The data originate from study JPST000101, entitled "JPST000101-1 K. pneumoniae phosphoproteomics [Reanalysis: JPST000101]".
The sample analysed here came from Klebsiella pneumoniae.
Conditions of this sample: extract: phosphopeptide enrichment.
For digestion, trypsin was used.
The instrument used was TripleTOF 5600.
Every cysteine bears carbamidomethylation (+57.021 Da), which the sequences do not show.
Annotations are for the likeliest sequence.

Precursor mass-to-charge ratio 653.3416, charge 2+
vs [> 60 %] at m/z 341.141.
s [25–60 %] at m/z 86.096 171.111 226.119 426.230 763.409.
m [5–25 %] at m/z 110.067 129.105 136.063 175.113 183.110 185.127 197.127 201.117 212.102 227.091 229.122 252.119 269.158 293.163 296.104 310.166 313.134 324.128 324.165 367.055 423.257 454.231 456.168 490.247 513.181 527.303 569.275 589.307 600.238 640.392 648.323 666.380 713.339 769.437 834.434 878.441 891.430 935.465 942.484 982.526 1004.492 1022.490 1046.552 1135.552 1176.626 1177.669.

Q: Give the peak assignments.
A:
  423.257 y3 +IYK
  763.409 y6 +PQD
  878.441 y7 +D
  935.465 y8 +G
  1022.490 y9 +S
  1135.552 y10 +L
  171.111 b2 +VA
  129.105 y1-H2O
  648.323 y5-H2O
  1004.492 y9-H2O
  454.231 internal-PQDI
  86.096 immonium L/I

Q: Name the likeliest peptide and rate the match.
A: VALSGDPQDIYK 99%

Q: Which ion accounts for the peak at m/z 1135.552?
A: At m/z 1135.552: y10, corresponding to the last 10 residues (LSGDPQDIYK), charge 1+.

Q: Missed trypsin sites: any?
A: There are none.